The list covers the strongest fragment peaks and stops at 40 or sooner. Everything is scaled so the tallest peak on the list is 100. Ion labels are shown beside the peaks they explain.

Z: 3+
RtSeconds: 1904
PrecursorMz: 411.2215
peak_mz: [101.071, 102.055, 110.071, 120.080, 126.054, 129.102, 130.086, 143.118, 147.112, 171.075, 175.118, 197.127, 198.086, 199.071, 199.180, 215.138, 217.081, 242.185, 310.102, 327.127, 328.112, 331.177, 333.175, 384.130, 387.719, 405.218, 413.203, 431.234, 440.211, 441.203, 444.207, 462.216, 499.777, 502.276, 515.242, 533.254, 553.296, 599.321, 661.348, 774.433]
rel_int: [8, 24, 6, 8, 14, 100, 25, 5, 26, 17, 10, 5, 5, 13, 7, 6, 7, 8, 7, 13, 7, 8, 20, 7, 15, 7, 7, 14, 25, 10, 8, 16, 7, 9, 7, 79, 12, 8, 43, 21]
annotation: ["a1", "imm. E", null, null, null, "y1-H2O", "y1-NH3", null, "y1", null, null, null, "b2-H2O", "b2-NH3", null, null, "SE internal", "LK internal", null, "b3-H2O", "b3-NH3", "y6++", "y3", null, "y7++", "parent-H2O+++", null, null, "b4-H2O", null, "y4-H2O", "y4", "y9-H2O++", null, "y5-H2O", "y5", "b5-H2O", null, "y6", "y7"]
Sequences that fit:
#1 QSEILKAEGEK (0.99)
Elemental formula: C52H90N14O20
Calculated mass: 1230.6456 Da
Intensity explained: 78%
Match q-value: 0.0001
Source protein: Protein QmcA (VC_0976, Q9KTC6)
Residues: 209-219
Observed mass: 1230.643 Da
Residues whose order the peaks leave open: Q1-I4, G9-E10

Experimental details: Species: Vibrio cholerae O1 biovar El Tor str. N16961. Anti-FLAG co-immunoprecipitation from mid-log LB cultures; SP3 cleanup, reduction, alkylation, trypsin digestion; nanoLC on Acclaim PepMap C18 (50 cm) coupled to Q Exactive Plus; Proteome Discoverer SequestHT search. Sample conditions: material: cell lysate immunoprecipitate; genotype: wild type with SPA-tagged vcdP over-expression plasmid; treatment: anti-FLAG pull-down; medium: LB; time: mid-log phase. Proteolytic enzyme: trypsin. The fragmentation method was HCD, and the measurements were made on Q Exactive Plus.